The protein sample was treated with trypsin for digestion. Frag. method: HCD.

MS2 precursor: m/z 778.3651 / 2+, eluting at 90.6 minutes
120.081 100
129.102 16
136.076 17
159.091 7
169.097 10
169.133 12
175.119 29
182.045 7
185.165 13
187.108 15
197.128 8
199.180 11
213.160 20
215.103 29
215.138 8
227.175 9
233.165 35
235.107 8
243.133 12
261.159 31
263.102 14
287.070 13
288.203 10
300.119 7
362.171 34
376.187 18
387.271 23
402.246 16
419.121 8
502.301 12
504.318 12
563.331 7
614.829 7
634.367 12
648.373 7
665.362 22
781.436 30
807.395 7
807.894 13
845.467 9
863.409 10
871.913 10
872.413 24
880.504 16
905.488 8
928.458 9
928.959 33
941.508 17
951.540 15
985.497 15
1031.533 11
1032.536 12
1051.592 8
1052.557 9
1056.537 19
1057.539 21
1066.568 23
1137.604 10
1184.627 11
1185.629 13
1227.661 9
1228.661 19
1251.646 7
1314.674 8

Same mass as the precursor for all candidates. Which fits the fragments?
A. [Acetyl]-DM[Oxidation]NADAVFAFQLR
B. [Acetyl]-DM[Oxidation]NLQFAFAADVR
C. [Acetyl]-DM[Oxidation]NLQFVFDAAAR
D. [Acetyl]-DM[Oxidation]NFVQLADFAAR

A ([Acetyl]-DM[Oxidation]NADAVFAFQLR).

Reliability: good, 85%
Peak assignments: [(175.119, "y1"), (288.203, "y2"), (563.331, "y4"), (634.367, "y5"), (781.436, "y6"), (880.504, "y7"), (951.540, "y8"), (1066.568, "y9"), (1137.604, "y10"), (1251.646, "y11"), (419.121, "b3"), (287.070, "b2-H2O"), (120.081, "F immonium")]